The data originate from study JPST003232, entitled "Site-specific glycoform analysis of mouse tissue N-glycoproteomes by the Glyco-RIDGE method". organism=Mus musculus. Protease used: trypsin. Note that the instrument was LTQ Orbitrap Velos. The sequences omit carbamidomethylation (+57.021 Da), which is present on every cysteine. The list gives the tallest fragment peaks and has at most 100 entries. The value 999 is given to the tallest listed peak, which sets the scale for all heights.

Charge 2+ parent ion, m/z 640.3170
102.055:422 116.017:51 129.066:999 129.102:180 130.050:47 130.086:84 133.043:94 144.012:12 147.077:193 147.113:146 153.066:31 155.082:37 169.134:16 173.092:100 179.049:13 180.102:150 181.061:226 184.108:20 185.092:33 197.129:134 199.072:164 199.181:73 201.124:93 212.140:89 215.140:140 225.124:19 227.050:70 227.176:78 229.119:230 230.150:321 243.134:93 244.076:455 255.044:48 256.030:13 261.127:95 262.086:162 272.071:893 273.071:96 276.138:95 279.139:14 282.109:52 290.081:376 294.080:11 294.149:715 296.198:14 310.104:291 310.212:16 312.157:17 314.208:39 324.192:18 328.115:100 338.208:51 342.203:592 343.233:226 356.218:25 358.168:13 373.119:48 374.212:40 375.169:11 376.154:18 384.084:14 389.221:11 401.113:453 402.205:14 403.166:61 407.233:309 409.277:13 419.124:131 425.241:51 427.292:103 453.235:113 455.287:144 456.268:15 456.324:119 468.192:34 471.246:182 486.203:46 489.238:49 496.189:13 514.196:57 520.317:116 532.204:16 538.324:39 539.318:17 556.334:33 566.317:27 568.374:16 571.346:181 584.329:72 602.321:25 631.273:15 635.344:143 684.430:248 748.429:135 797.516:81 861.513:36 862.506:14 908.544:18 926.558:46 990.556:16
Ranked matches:
  ECEILDIIM(ox)K 0.99
Modifications: oxidation on M9; Calculated monoisotopic mass: 1278.6200 Da; Precursor error: -0.4 ppm; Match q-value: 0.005; Observed mass: 1278.619 Da
Assignments: 102.055: a1, 129.102: y1-18, 130.086: y1-17, 133.043: imm. C(cam), 147.113: y1, 230.150: y2-64, 262.086: a2, 272.071: b2-18, 276.138: y2-18, 290.081: b2, 294.149: y2, 338.208: int(EIL-18), 342.203: int(ILD), 343.233: y3-64, 356.218: int(EIL), 374.212: int(IIM(ox)), 389.221: y3-18, 401.113: b3-18, 403.166: int(CEI), 407.233: y3, 419.124: b3, 455.287: int(ILDI), 471.246: int(EILD), 489.238: int(DIIM(ox)), 514.196: b4-18, 520.317: y4, 532.204: b4, 571.346: y5-64, 635.344: y5, 684.430: y6-64, 748.429: y6, 797.516: y7-64, 861.513: y7, 926.558: y8-64, 990.556: y8